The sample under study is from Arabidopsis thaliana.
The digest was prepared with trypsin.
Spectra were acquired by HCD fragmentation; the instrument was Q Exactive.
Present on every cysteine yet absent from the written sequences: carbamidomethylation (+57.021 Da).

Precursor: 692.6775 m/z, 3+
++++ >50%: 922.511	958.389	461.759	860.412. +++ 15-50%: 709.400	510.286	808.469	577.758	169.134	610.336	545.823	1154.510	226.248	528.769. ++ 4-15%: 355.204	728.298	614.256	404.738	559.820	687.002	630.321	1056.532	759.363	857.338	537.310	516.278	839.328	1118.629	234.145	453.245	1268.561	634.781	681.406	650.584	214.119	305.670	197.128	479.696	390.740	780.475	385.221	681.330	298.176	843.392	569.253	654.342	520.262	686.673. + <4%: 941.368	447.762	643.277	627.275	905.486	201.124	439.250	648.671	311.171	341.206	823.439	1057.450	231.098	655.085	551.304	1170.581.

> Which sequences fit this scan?
* VERPQVVNPVTENGGS[Phospho]VSK (confidence 85%)
* VERPQVVNPVTENGGSVS[Phospho]K (confidence 10%)
The doubt is over which residue is modified.

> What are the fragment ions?
169.134	internal-PV-CO
197.128	internal-PV
201.124	a2
214.119	internal-VN
231.098	internal-TE
234.145	y2
298.176	internal-PVT
305.670	b5^2
311.171	internal-VNP
355.204	b6^2
385.221	b3
404.738	b7^2
453.245	b8-NH3^2
461.759	b8^2
479.696	y9^2
510.286	b9^2
516.278	y6-H3PO4
528.769	y11-H3PO4^2
551.304	b10-NH3^2
559.820	b10^2
577.758	y11^2
610.336	b5
614.256	y6
630.321	y7-H3PO4
634.781	y12^2
681.406	a6
686.673	p-H2O^3
687.002	p-NH3^3
709.400	b6
728.298	y7
759.363	y8-H3PO4
780.475	a7
808.469	b7
839.328	y8-H2O
857.338	y8
860.412	y9-H3PO4
905.486	b8-NH3
922.511	b8
941.368	y9-NH3
958.389	y9
1056.532	y11-H3PO4
1057.450	y10
1118.629	b10
1154.510	y11
1170.581	y12-H3PO4
1268.561	y12

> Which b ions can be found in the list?
b3, b5, b6, b7, b8, b9 and b10.

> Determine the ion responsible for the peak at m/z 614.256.
The m/z 614.256 peak is y6, meaning the last 6 residues (GGSVSK), charge 1+.